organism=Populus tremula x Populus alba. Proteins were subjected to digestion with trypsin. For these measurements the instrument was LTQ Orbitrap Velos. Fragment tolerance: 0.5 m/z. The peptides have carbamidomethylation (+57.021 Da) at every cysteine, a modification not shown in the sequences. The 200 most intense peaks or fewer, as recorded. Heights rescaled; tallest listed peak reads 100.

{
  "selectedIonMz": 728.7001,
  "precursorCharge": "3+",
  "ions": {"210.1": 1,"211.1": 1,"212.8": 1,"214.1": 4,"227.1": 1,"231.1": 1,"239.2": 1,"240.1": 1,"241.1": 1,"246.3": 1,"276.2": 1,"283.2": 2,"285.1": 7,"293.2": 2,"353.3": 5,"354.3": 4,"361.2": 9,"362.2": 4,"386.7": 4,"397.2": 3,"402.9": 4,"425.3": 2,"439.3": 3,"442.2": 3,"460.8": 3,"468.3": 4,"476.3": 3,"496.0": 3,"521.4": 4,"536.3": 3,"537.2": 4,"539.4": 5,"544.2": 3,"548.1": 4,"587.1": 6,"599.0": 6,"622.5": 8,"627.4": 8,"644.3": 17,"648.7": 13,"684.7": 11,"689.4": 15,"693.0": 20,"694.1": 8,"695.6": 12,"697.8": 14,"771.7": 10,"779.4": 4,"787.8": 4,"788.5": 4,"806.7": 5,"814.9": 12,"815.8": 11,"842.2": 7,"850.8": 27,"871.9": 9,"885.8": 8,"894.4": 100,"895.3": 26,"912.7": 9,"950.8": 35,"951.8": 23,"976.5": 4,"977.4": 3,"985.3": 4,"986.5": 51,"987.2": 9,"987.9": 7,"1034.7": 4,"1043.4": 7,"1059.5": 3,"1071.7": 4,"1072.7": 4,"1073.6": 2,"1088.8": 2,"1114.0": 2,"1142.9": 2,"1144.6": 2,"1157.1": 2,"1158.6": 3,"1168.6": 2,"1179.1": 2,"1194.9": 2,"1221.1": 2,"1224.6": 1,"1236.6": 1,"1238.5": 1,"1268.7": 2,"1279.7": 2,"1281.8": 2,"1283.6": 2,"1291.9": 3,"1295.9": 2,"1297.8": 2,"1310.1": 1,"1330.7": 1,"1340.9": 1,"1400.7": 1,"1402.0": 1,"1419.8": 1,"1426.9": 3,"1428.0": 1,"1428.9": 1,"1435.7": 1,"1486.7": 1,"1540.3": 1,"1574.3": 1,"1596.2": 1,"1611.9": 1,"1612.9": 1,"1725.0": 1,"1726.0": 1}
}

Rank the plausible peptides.
VNALSASFVHSPVGENVDWR
Assignment confidence: very high

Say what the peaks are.
214.1 b2, 285.1 b3, 361.2 y2, 468.3 b5-NH3, 476.3 y3, 536.3 y9 2+, 648.7 y11 2+, 689.4 y5, 695.6 y19 3+, 697.8 y12 2+, 771.7 y13 2+, 814.9 y14 2+, 850.8 y15 2+, 894.4 y16 2+, 912.7 b18 2+, 950.8 y17 2+, 986.5 y18 2+, 1071.7 y9, 1158.6 y10